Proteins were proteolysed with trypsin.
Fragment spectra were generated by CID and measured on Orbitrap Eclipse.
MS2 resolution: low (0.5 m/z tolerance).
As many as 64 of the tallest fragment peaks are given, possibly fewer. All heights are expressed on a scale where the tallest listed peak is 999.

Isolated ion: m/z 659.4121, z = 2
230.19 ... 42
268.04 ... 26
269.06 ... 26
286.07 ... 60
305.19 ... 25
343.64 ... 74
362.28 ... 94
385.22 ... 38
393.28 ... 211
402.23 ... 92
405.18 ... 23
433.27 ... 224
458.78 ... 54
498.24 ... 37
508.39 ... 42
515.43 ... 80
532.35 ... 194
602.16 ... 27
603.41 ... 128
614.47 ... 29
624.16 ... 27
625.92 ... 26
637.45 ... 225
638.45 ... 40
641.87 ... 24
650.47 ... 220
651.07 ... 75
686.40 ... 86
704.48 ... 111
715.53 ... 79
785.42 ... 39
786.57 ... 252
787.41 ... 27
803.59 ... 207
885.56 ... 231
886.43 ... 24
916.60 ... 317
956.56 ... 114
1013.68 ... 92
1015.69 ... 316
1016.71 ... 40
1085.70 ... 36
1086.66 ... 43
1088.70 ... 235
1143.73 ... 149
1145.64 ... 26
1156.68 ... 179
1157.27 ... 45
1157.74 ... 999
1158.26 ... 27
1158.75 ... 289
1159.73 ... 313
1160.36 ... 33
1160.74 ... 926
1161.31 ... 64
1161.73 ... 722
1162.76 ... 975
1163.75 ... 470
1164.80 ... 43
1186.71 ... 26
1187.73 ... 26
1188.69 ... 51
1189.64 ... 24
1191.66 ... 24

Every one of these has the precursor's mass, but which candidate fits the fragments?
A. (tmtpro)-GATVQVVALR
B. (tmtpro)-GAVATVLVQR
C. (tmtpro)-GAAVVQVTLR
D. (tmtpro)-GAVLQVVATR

Candidate B: (tmtpro)-GAVATVLVQR. Matched b and y fragment ions: 7 for A, 17 for B, 7 for C and 8 for D.

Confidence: 99%
Annotated peaks: 916.60 -> b7; 1015.69 -> b8; 786.57 -> y7; 885.56 -> y8; 433.27 -> b2; 650.47 -> p-H2O²⁺; 803.59 -> b6; 532.35 -> b3; 1143.73 -> b9; 603.41 -> b4; 956.56 -> y9; 704.48 -> b5; 362.28 -> b1; 402.23 -> y3; 686.40 -> b5-H2O; 515.43 -> y4; 715.53 -> y6; 286.07 -> y2-NH3; 1016.71 -> b8 M+1; 785.42 -> b6-H2O; 385.22 -> y3-NH3; 498.24 -> y4-NH3; 614.47 -> y5; 787.41 -> y7 M+1; 886.43 -> y8 M+1